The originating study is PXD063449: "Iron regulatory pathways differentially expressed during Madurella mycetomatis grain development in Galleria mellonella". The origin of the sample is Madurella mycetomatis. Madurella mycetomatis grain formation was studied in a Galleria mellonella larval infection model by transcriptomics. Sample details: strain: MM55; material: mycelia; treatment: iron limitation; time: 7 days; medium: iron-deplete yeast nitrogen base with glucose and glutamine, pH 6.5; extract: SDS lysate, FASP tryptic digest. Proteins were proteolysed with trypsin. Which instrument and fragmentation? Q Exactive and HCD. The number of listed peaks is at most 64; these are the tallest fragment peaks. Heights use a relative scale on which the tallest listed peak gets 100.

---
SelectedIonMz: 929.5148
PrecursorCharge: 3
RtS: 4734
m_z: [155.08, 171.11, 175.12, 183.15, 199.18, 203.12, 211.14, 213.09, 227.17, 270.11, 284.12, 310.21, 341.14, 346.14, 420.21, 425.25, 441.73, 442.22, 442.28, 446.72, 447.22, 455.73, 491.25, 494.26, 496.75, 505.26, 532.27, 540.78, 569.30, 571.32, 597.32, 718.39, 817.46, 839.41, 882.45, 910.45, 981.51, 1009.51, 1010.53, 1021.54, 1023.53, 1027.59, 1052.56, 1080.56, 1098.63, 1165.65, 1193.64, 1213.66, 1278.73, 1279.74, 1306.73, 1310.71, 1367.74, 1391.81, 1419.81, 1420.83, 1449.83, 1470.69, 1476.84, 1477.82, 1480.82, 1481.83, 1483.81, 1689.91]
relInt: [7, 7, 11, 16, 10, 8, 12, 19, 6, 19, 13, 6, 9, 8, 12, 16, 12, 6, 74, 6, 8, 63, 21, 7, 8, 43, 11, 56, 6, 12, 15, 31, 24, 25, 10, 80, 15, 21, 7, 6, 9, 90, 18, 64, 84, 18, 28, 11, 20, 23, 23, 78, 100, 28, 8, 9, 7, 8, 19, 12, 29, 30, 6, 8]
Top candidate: GNARPTGGAGAVALLIGPDAPIVFEPGLR
Probability: 0.99
Lower-ranked matches: nothing close
Modified residues: none; Molecular formula: C125H204N36O36; Calculated monoisotopic mass: 2785.5239 Da; Mass error: -0.5 ppm; Explained intensity: 90%; Bond coverage: 17 of 28; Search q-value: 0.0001; Protein: Hydroxymethylglutaryl-CoA synthase (MMYC01_206397, A0A175W068); Position in protein: 155-183; Measured neutral mass: 2785.523 Da
What each peak is:
mz,ion
155.08,internal GP
171.11,internal AV
175.12,y1+
183.15,internal PI-CO
199.18,internal LL-CO
211.14,internal PI
213.09,internal PD
227.17,internal LL
270.11,internal GPD
284.12,internal PDA
310.21,internal PIV
341.14,internal GPDA
420.21,b10++
425.25,y4-NH3+
442.28,y4+
446.72,b11-H2O++
447.22,b11-NH3++
455.73,b11++
494.26,internal PDAPI
496.75,b12-NH3++
505.26,b12++
532.27,b13-NH3++
540.78,b13++
571.32,y5+
597.32,b6+
718.39,y6+
817.46,y7+
839.41,b10+
882.45,a11+
910.45,b11+
1009.51,b12+
1027.59,y9+
1052.56,a13+
1080.56,b13+
1098.63,y10+
1165.65,a14+
1193.64,b14+
1213.66,y11+
1278.73,a15+
1279.74,a15+ M+1
1306.73,b15+
1310.71,y12+
1367.74,y13+
1391.81,a16+
1419.81,b16+
1476.84,b17+
1480.82,y14+
1481.83,y14+ M+1